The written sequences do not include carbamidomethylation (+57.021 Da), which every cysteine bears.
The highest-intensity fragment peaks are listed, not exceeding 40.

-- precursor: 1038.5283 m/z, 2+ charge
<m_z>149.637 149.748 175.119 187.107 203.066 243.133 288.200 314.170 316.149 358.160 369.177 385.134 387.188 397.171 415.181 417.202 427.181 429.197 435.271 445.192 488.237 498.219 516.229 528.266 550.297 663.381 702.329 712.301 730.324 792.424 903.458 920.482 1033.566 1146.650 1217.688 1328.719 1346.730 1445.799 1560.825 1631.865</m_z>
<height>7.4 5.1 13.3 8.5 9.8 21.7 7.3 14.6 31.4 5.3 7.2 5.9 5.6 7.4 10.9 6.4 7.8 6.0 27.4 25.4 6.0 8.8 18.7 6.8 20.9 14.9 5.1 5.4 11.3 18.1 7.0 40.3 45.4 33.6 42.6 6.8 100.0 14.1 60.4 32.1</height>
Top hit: SDLEAN[+0.9840]VEALIQEIDFLR (99%)
Modifications: deamidation on N6; Monoisotopic mass: 2075.0423 Da; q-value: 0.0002; Observed mass: 2075.042 Da; Stretches of unproven order: S1-D2
Annotation: 175.119: y1+, 288.200: y2+, 435.271: y3+, 550.297: y4+, 663.381: y5+, 792.424: y6+, 920.482: y7+, 1033.566: y8+, 1146.650: y9+, 1217.688: y10+, 1346.730: y11+, 1445.799: y12+, 1560.825: y13+, 1631.865: y14+, 203.066: b2+, 316.149: b3+, 445.192: b4+, 516.229: b5+, 730.324: b7+, 903.458: y7-NH3+, 1328.719: y11-H2O+, 427.181: b4-H2O+, 498.219: b5-H2O+, 488.237: a5+, 702.329: a7+, 243.133: LE internal, 314.170: LEA internal, 358.160: DLE internal, 415.181: EAN[+0.9840]V internal, 429.197: DLEA internal

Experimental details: Sample organism: Homo sapiens. The digest was prepared with trypsin. Instrument = Q Exactive; fragmentation = HCD.